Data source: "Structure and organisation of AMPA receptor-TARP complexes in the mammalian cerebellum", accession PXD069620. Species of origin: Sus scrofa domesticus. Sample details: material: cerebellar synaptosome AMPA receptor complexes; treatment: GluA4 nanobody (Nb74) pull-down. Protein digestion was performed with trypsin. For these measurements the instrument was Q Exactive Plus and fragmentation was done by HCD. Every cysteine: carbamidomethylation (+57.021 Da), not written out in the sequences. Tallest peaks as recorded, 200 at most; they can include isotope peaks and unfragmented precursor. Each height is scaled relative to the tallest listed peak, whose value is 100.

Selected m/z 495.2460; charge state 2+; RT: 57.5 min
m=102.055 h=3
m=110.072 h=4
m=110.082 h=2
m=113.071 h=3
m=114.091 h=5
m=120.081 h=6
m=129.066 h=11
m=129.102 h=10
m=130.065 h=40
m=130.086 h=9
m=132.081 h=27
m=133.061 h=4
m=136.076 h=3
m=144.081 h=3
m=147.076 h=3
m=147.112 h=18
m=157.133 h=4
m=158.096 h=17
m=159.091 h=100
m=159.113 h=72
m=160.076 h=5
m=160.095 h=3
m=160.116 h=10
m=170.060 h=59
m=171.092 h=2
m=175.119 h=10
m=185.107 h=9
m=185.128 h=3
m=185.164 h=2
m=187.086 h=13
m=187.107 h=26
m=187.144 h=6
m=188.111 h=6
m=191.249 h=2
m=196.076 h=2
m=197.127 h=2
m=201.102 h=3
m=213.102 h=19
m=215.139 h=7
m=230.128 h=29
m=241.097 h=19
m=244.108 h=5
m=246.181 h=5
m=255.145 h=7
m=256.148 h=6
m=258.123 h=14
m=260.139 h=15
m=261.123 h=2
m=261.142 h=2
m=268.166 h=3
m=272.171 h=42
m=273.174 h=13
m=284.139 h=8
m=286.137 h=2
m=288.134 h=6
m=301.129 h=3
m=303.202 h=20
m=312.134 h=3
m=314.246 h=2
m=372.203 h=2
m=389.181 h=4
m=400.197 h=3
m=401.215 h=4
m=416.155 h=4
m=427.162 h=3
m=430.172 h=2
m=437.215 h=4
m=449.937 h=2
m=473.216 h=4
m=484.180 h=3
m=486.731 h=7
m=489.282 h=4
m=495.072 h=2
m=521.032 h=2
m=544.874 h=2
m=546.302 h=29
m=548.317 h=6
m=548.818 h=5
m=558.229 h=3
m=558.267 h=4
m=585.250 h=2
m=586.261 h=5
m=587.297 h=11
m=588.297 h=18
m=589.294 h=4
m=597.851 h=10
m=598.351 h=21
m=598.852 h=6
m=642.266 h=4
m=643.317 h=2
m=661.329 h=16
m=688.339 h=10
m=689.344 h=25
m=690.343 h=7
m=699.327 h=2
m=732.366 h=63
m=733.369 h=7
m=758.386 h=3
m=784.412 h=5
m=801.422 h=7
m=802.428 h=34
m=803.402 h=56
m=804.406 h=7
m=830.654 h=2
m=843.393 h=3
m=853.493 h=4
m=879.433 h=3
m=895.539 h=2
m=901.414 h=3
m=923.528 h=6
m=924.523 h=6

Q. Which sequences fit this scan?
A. WAADGWGVK (confident, 99%)

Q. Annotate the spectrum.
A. 129.102 y1-H2O, 130.086 y1-NH3, 147.112 y1, 159.091 W immonium, 160.095 W immonium isotope, 230.128 a2, 246.181 y2, 258.123 b2, 301.129 internal GWG, 303.202 y3, 400.197 internal GWGV, 416.155 internal DGWG, 430.172 internal ADGW, 486.731 parent-NH3²⁺, 489.282 y4, 546.302 y5, 643.317 y6-H2O, 661.329 y6, 732.366 y7, 733.369 y7 isotope, 803.402 y8, 804.406 y8 isotope

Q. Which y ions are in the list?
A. y1, y2, y3, y4, y5, y6, y7 and y8.

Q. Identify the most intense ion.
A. m/z 159.091 is W immonium: the immonium ion of tryptophan.

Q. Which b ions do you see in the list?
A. b2.

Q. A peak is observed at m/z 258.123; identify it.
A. m/z 258.123, ion b2, the first 2 residues (WA), charge 1+.